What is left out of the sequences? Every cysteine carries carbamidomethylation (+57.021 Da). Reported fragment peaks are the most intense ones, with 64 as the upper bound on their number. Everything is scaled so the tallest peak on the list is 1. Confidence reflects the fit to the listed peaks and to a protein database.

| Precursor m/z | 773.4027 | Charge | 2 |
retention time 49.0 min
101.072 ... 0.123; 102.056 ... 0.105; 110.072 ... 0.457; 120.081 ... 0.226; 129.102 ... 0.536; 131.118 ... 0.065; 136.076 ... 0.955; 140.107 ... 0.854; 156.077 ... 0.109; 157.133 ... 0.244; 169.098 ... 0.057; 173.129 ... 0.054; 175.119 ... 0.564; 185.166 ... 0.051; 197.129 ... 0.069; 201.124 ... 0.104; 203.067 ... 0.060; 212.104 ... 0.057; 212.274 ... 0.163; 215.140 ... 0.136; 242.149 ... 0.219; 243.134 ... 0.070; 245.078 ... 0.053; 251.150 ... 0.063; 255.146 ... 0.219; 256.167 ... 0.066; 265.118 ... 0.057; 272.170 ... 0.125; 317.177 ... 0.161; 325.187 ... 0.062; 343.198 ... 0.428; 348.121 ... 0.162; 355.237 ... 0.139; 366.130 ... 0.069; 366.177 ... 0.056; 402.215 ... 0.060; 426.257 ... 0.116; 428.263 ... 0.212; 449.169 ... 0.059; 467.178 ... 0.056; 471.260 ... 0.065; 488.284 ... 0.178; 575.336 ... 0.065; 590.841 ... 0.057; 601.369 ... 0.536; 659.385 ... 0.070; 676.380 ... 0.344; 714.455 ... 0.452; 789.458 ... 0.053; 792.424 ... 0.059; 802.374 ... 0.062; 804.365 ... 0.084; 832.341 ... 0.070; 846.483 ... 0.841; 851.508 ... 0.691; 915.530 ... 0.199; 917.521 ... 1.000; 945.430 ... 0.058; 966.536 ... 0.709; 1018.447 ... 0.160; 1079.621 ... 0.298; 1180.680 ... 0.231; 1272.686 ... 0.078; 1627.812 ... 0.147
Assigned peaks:
175.119 y1 +R
488.284 y3 +K(prop)E
601.369 y4 +I
714.455 y5 +I
851.508 y6 +H
426.257 y6^2+
966.536 y7 +D
1079.621 y8 +L
1180.680 y9 +T
590.841 y9^2+
203.067 b2 +DS
366.130 b3 +Y
467.178 b4 +T
832.341 b7 +LDH
945.430 b8 +I
471.260 y3-17
348.121 b3-18
449.169 b4-18
197.129 TL-18 internal
215.140 TL internal
251.150 HI internal
265.118 YT internal
366.177 LDH internal
102.056 immonium E
110.072 immonium H
136.076 immonium Y
Potential peptides:
#1 DSYTLDHIIK(prop)ER, strong
Elemental formula: C68H108N18O23
Monoisotopic mass: 1544.7835 Da
Error: +4.8 ppm
Explained intensity: 45%
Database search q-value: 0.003
Source protein: Pescadillo homolog (NOP7, P53261)
Location: 110-121
Stretches of unproven order: D1-S2, K10-E11

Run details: Species of origin: Saccharomyces cerevisiae. Peptides were produced with trypsin as the protease. Acquisition was done on Q Exactive HF.